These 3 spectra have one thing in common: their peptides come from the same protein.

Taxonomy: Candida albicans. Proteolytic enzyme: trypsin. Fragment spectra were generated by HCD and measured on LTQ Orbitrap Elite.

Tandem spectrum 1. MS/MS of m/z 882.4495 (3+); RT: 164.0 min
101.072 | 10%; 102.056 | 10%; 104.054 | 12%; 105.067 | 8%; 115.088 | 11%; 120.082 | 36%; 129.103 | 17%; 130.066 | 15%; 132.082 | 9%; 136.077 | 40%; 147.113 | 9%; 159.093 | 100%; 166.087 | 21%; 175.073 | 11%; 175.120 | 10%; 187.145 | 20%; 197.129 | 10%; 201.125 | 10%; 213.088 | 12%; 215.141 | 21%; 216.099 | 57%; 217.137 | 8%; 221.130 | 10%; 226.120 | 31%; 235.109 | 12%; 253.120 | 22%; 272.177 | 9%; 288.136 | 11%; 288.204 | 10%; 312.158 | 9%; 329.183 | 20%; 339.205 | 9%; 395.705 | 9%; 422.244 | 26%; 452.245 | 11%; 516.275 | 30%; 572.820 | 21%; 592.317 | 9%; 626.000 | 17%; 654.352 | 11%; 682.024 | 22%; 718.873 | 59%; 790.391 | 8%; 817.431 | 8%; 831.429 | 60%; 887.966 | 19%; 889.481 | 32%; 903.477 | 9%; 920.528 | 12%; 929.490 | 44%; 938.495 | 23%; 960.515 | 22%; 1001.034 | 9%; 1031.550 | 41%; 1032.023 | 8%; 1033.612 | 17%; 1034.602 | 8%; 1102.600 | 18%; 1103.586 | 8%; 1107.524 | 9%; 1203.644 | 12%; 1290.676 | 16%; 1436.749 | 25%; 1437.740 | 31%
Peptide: NRPTSPHLQIYEPQLTWIMSSF
Certainty: secure
Peak labels:
101.072 imm Q
102.056 imm E
104.054 imm M
120.082 imm F
136.077 b2 2+
159.093 imm W
166.087 y1
175.073 internal-SS
187.145 internal-LT-CO
197.129 internal-LT-H2O
215.141 internal-LT
226.120 internal-PQ
235.109 y2-H2O
253.120 y2
288.136 internal-TW
339.205 internal-PQL
395.705 b7 2+
452.245 b8 2+
516.275 b9 2+
572.820 b10 2+
654.352 b11 2+
718.873 b12 2+
790.391 b7
831.429 b14 2+
887.966 b15 2+
903.477 b8
929.490 b16-H2O 2+
938.495 b16 2+
1031.550 b9
1290.676 b11-NH3
1436.749 b12

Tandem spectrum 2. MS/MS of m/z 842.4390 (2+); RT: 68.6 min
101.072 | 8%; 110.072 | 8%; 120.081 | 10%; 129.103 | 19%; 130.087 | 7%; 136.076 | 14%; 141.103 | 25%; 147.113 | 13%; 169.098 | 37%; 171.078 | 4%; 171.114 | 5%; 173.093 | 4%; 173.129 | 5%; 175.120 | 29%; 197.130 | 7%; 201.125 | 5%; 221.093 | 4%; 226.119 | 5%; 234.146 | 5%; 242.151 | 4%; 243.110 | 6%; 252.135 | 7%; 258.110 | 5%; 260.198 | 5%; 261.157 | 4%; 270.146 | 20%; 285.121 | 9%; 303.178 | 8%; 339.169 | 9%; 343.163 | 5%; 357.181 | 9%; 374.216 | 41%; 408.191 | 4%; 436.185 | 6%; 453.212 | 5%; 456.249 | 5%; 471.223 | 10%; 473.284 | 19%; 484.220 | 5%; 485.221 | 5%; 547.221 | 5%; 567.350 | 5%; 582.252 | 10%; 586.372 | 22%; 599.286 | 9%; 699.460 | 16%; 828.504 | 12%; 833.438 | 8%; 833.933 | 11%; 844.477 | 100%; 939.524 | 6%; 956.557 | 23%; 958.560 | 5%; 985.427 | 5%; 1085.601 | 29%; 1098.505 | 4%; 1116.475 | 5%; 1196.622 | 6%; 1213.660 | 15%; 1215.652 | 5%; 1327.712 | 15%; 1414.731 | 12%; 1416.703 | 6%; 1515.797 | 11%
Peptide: PATSNQEQEILVAQR
Certainty: secure
Peak labels:
101.072 imm Q
141.103 a2
169.098 b2
171.114 internal-VA
173.093 internal-AT
175.120 y1
242.151 a3
243.110 internal-NQ
252.135 b3-H2O
258.110 internal-QE
270.146 b3
303.178 y2
339.169 b4-H2O
357.181 b4
374.216 y3
453.212 b5-H2O
471.223 b5
473.284 y4
582.252 b6-NH3
586.372 y5
599.286 b6
699.460 y6
828.504 y7
833.438 parent-H2O 2+
833.933 parent-NH3 2+
939.524 y8-NH3
956.557 y8
985.427 b9
1085.601 y9
1098.505 b10
1196.622 y10-NH3
1213.660 y10
1327.712 y11
1414.731 y12
1515.797 y13

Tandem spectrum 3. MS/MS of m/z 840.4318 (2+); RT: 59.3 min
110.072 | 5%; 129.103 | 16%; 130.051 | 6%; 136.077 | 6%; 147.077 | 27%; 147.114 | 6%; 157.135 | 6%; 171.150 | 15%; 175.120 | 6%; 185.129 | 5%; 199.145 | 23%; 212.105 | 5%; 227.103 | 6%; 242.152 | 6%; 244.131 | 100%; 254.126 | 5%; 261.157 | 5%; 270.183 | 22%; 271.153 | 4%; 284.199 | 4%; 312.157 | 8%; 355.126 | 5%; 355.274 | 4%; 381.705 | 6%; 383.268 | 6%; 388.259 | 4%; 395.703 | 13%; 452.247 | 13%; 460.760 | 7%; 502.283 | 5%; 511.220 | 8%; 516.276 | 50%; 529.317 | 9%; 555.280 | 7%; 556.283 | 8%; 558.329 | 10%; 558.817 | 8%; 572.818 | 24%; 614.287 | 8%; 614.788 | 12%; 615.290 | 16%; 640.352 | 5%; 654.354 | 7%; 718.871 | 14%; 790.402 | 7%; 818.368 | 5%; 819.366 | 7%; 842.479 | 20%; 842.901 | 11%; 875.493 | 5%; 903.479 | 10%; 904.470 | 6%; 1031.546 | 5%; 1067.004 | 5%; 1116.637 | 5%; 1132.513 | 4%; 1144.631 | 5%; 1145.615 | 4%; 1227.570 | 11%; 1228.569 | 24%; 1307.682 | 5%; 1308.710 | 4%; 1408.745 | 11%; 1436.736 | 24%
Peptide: NRPTSPHLQIYEPQ
Certainty: secure
Peak labels:
110.072 imm H
130.051 y1-NH3
136.077 imm Y
147.077 y1
227.103 y2-NH3
242.152 internal-LQ
244.131 y2
254.126 b2-NH3
271.153 b2
395.703 b7 2+
452.247 b8 2+
516.276 b9 2+
556.283 b5
572.818 b10 2+
654.354 b11 2+
718.871 b12 2+
790.402 b7
875.493 a8
903.479 b8
1031.546 b9
1116.637 a10
1144.631 b10
1307.682 b11
1408.745 a12
1436.736 b12

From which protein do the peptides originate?
Uncharacterized protein (CAALFM_C201690WA, Q5ALU6).

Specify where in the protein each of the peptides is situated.
PATSNQEQEILVAQR (36-50), NRPTSPHLQIYEPQ (52-65), NRPTSPHLQIYEPQLTWIMSSF (52-73).

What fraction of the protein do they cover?
37 out of 176 residues (21%).